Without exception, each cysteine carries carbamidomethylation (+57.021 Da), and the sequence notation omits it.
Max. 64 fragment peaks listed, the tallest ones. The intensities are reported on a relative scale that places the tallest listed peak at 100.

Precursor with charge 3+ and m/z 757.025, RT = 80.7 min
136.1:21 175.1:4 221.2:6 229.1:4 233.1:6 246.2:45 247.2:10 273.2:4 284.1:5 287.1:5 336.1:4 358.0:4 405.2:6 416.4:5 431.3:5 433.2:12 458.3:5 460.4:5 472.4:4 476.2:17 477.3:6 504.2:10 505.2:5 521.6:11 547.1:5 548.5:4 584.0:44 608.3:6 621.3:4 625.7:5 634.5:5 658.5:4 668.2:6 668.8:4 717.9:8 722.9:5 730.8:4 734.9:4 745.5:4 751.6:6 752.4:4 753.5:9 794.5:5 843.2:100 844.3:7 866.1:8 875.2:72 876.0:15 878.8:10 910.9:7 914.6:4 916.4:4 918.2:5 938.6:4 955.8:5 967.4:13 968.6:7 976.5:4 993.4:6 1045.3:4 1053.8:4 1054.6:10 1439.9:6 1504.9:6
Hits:
* YGDNAPM[Oxidation]AVIEFVDRDVDAR [98%]
Calculated monoisotopic mass: 2268.0481 Da | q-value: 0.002 | Protein: Large ribosomal subunit protein bL17 (rplQ, A9W4R4) | Species: Methylorubrum extorquens | Neutral mass: 2268.053 Da
Fragment assignments: 875.2 (y15(2+)), 246.2 (y2), 584.0 (y15(3+)), 136.1 (immonium Y), 967.4 (y17(2+)), 433.2 (b4-NH3), 504.2 (b5-NH3), 1504.9 (y13), 668.2 (y11(2+)), 221.2 (b2), 460.4 (y4), 505.2 (b5-NH3 iso1), 175.1 (y1), 336.1 (b3), 1053.8 (y19(2+))

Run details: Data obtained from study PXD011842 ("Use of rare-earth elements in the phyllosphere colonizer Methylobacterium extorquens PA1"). Sample species: Methylorubrum extorquens PA1. Digest: trypsin. Spectra were recorded on Orbitrap Fusion using HCD fragmentation. Fragment tolerance: 0.5 m/z.